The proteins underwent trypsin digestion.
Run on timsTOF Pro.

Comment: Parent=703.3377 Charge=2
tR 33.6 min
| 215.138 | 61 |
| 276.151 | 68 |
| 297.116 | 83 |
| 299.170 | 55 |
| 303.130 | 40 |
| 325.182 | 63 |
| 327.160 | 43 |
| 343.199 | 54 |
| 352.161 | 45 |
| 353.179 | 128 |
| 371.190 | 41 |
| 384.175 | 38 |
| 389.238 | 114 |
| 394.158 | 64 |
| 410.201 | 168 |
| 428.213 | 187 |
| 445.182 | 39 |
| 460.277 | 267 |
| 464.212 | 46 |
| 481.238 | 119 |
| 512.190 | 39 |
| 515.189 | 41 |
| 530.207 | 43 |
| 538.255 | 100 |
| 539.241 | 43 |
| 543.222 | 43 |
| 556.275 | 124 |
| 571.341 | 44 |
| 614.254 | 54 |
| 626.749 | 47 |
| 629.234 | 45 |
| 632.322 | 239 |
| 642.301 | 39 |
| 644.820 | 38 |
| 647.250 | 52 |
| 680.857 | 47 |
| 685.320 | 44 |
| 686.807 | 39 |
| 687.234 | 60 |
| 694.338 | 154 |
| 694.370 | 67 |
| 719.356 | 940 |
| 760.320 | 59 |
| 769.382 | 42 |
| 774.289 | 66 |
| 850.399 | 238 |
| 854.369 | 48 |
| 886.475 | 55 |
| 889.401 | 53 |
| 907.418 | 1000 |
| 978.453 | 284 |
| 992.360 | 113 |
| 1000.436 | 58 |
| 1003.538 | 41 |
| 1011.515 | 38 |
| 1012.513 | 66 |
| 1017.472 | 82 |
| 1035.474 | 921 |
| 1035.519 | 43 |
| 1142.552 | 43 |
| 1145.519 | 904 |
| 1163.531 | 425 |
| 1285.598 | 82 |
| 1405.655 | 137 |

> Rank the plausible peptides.
ELQGAGMSGDALEK
Posterior probability: 0.99

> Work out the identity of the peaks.
276.15 = y2 | 389.24 = y3 | 460.28 = y4 | 632.32 = y6 | 719.36 = y7 | 850.40 = y8 | 907.42 = y9 | 978.45 = y10 | 1035.47 = y11 | 1163.53 = y12 | 371.19 = b3 | 428.21 = b4 | 556.28 = b6 | 889.40 = y9-18 | 1017.47 = y11-18 | 1145.52 = y12-18 | 353.18 = b3-18 | 410.20 = b4-18 | 481.24 = b5-18 | 538.26 = b6-18 | 539.24 = b6-17 | 215.14 = a2 | 343.20 = a3 | 694.34 = p-18^2 | 1405.66 = p | 299.17 = int LQG